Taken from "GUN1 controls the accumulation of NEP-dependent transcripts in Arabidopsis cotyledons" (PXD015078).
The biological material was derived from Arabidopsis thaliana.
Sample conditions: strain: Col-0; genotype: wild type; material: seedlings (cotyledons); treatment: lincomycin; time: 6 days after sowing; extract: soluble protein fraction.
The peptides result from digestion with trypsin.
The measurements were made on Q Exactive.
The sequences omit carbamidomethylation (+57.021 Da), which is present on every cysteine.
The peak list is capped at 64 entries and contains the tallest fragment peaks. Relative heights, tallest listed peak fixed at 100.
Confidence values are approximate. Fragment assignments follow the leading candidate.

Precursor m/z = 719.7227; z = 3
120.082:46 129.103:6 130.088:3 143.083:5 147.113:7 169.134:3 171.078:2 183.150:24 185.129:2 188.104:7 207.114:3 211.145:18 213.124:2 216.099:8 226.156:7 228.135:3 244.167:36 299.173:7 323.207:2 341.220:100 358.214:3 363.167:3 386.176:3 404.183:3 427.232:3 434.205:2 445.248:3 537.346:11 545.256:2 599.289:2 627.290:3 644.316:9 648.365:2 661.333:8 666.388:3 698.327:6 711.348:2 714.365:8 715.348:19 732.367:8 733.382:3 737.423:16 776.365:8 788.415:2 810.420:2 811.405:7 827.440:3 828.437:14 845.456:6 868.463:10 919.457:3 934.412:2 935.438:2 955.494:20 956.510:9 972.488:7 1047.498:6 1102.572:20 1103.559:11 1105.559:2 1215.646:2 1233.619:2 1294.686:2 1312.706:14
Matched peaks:
y1 +K 147.113
y2 +P 244.167
y3 +P 341.220
y5 +PV 537.346
y6 +E 666.388
y7 +A 737.423
y8 +M 868.463
y9 +S 955.494
y10 +F 1102.572
y11 +L 1215.646
y12 +P 1312.706
b2 +NT 216.099
b3 +F 363.167
b4 +A 434.205
b6 +NL 661.333
b7 +A 732.367
b8 +L 845.456
y1-H2O 129.103
y1-NH3 130.088
y2-H2O 226.156
y3-H2O 323.207
y12-H2O 1294.686
b6-NH3 644.316
b7-H2O 714.365
b7-NH3 715.348
b8-H2O 827.440
b8-NH3 828.437
a2 188.104
internal-LP-CO 183.150
internal-LA 185.129
internal-LP 211.145
internal-NL 228.135
internal-ANL 299.173
internal-PLF 358.214
internal-PLFS 445.248
imm(F) 120.082
Proposed peptide: NTFANLALPLFSMAEPVPPK (almost certain)
Mods: none
Elemental formula: C101H157N23O27S
Monoisotopic mass: 2156.1340 Da
Mass error: +5.7 ppm
Explained intensity: 81%
Bonds covered: 16 of 19
Order not shown by the fragments: N1-T2, N5-L6, P16-V17